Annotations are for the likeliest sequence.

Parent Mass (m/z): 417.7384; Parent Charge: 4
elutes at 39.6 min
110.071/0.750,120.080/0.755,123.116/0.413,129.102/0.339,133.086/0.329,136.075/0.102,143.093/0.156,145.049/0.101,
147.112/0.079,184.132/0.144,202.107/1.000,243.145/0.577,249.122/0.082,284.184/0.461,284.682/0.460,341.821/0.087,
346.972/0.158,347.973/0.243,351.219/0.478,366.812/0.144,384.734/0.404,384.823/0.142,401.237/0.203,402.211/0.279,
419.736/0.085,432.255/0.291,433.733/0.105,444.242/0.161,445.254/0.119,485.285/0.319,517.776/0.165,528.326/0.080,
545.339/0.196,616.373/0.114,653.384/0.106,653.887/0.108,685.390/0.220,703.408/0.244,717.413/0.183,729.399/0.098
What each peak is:
| m/z | ion |
|---|---|
| 432.255 | y3 |
| 545.339 | y4 |
| 616.373 | y5 |
| 703.408 | y6 |
| 653.384 | y11++ |
| 717.413 | y12++ |
| 433.733 | b7++ |
| 517.776 | b9-H2O++ |
| 729.399 | internal PQFRSI |
| 110.071 | Imm-H |
| 120.080 | Imm-F |
| 653.887 | y11++ isotope |
Best hit: HPQFRSIVSALKRE
Probability: 99%
PTMs: none
Elemental formula: C74H122N24O20
Monoisotopic mass: 1666.9267 Da
Mass error: -1.3 ppm
Intensity explained: 30%
Backbone bonds with an ion: 7 of 13
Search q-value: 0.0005
From protein: Complement C5 (C5, P01031)
Measured neutral mass: 1666.924 Da

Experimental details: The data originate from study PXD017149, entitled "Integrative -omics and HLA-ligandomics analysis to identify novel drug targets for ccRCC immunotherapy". organism=Homo sapiens. HLA ligandomics of clear cell renal cell carcinoma tumors, paired non-tumor kidney tissue and benign tissues was used to find tumor-exclusive HLA-presented peptides. These were intersected with ccRCC-enriched pathway genes from transcriptomics to propose immunotherapy targets. Experimental condition: material: tumor tissue; clinical group: clear cell renal cell carcinoma; extract: HLA class II peptides (Tü39 and L243 immunoprecipitation). Keep in mind that nobody digested this sample with a protease before measuring it. The instrument in this experiment was LTQ Orbitrap; ions were fragmented by HCD.